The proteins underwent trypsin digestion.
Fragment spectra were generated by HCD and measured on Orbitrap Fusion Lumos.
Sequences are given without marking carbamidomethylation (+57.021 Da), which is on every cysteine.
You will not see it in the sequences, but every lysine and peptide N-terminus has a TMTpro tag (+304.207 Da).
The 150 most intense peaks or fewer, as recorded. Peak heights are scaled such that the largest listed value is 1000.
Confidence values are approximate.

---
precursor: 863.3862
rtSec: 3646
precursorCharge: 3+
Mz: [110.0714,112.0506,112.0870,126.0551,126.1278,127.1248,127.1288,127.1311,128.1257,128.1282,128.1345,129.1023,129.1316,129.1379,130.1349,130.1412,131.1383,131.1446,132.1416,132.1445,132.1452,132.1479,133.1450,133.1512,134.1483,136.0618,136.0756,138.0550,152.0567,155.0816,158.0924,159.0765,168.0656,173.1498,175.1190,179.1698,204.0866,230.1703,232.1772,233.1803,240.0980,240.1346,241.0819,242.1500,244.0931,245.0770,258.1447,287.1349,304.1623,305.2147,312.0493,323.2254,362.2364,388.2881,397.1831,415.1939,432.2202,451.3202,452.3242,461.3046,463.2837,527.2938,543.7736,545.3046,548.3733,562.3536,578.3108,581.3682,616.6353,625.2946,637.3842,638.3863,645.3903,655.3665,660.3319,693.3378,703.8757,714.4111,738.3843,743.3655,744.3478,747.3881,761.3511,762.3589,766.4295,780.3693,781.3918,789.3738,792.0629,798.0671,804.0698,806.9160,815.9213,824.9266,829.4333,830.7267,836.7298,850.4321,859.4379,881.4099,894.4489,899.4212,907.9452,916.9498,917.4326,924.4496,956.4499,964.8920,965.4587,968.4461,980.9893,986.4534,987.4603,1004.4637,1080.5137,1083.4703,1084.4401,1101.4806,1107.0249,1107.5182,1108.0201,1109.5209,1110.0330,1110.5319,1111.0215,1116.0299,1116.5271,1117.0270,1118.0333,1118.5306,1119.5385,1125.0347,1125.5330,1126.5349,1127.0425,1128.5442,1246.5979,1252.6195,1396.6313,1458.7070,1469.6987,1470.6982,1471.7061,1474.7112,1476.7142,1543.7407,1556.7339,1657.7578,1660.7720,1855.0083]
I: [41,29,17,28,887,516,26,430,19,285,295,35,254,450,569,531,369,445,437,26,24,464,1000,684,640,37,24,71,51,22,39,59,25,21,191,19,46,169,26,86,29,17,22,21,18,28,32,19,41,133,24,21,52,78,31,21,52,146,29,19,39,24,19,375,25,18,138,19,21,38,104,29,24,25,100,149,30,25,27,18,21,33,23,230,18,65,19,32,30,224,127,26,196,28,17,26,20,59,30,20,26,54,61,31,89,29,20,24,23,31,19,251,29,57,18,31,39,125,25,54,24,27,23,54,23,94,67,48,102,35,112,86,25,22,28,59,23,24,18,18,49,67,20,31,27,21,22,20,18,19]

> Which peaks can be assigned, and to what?
175.12 y1 +R | 304.16 y2 +E | 432.22 y3 +Q | 545.30 y4 +L | 660.33 y5 +D | 789.37 y6 +E | 917.43 y7 +Q | 1084.44 y8 +S[Phospho] | 362.24 b1 +G | 463.28 b2 +T | 578.31 b3 +D | 693.34 b4 +D | 158.09 y1-NH3 | 287.13 y2-NH3 | 415.19 y3-NH3 | 527.29 y4-H2O | 899.42 y7-H2O | 986.45 y8-H3PO4 | 1101.48 y9-H3PO4 | 815.92 y11-H3PO4^2+ | 762.36 b5-H3PO4 | 703.88 b8-H3PO4^2+ | 744.35 b8-NH3^2+ | 830.73 p-H3PO4^3+ | 645.39 int. PKD | 112.09 immonium R-NH3 | 305.21 intact tag | 126.13 tag reporter | 127.12 tag reporter | 127.13 tag reporter | 127.13 tag reporter | 128.13 tag reporter | 128.13 tag reporter | 128.13 tag reporter | 129.13 tag reporter | 129.14 tag reporter | 130.13 tag reporter | 130.14 tag reporter | 131.14 tag reporter | 131.14 tag reporter | 132.14 tag reporter | 132.14 tag reporter | 132.15 tag reporter | 132.15 tag reporter | 133.15 tag reporter | 133.15 tag reporter | 134.15 tag reporter | 987.46 y8-H3PO4 iso1

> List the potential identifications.
GTDDS[Phospho]PKDS[Phospho]QEDLQER (0.99)